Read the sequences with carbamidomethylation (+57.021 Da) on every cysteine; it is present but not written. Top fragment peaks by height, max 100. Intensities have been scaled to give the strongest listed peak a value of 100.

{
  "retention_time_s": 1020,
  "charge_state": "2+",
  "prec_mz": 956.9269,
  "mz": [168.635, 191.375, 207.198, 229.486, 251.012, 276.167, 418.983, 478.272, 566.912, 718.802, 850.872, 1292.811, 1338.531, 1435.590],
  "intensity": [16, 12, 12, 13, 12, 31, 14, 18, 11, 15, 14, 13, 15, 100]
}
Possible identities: {"KYSVPTQEDEEESDTR": "about even, 60%"}
Measured neutral mass: 1911.839 Da
Peak labels: y2+ (276.167) | b4+ (478.272) | y11+ (1338.531) | y12+ (1435.590)

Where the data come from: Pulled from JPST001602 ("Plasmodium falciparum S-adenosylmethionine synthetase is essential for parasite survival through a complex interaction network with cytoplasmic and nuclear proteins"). Conditions of this sample: organism: Plasmodium falciparum; strain: NF54; extract: streptavidin pull-down of biotinylated proteins; method: nanoLC-MS/MS Orbitrap Exploris 480 DDA positive mode. The enzyme used for digestion was trypsin. Ions fragmented via HCD.